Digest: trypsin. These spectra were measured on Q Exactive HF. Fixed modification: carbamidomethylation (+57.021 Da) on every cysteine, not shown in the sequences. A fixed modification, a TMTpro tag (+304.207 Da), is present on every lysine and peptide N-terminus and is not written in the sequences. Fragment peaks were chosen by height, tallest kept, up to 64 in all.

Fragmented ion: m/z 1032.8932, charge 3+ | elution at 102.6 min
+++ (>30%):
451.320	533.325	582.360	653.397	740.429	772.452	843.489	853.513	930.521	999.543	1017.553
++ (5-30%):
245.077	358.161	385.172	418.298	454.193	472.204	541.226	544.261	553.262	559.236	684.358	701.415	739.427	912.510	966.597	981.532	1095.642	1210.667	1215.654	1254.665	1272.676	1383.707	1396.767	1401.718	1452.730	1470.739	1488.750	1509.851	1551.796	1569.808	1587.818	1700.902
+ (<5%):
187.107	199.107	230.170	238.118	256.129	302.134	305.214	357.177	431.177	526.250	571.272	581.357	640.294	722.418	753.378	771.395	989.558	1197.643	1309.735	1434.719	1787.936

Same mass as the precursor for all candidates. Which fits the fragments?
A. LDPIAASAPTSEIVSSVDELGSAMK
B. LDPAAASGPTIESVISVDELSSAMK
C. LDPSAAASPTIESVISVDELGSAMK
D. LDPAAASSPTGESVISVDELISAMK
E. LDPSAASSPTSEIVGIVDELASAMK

The answer is D. Looking at matched b and y ions, we get 6 for A, 10 for B, 9 for C, 25 for D and 6 for E.

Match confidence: confident
Labelled peaks:
187.11,internal SV
199.11,internal PT
238.12,internal PTG-H2O
245.08,internal DE
256.13,internal PTG
302.13,internal SVD
305.21,whole tag
358.16,internal DEL
385.17,internal PTGE
418.30,b1
431.18,internal SVDE
451.32,y1
472.20,internal PTGES
533.33,b2
571.27,internal PTGESV
582.36,y2
653.40,y3
701.42,b4
722.42,y4-H2O
740.43,y4
772.45,b5
843.49,b6
853.51,y5
912.51,b7-H2O
930.52,b7
966.60,y6
989.56,a8
999.54,b8-H2O
1017.55,b8
1095.64,y7
1197.64,b10-H2O
1210.67,y8
1215.65,b10
1254.67,b11-H2O
1272.68,b11
1309.74,y9
1383.71,b12-H2O
1396.77,y10
1401.72,b12
1470.74,b13-H2O
1488.75,b13
1509.85,y11
1569.81,b14-H2O
1587.82,b14
1700.90,b15
1787.94,b16